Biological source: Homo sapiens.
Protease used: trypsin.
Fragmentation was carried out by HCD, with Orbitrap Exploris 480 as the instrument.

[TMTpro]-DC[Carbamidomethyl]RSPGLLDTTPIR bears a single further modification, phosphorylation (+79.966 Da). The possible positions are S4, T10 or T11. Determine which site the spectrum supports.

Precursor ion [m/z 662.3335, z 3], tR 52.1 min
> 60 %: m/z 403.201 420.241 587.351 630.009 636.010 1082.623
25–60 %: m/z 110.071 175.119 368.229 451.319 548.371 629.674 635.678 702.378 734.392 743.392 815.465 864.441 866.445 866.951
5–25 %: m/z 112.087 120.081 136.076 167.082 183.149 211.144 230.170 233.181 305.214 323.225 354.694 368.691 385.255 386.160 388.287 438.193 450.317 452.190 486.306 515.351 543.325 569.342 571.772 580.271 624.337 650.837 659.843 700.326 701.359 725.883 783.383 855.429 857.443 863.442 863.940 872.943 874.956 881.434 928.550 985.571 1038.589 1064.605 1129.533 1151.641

The modified residue is S4: [TMTpro]-DC[Carbamidomethyl]RS[Phospho]PGLLDTTPIR. Placement on S4 fits y5 at 587.351, y7 at 815.465 and y10 at 1082.623; placement on T10 does not. Ion(s) y5 at 587.351, y7 at 815.465 and y10 at 1082.623: match for S4, no match for T11.

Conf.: near certain, 99%
Matched peaks:
Imm-R-NH3: 112.087
y1: 175.119
internal PI-CO: 183.149
internal PI: 211.144
cleaved tag: 305.214
y3-NH3: 368.229
b3++: 368.691
y3: 385.255
b4-H3PO4++: 403.201
b1: 420.241
b4++: 452.190
y4: 486.306
y5-H2O: 569.342
b2: 580.271
y5: 587.351
precursor-H3PO4+++: 629.674
precursor-H3PO4+++ 13C: 630.009
b9-H3PO4++: 650.837
b10-H3PO4++: 701.359
y6: 702.378
y13-H3PO4++: 734.392
y13++: 783.383
y7: 815.465
y8: 928.550
y9: 985.571
y10-H2O: 1064.605
y10: 1082.623
y11-H3PO4: 1151.641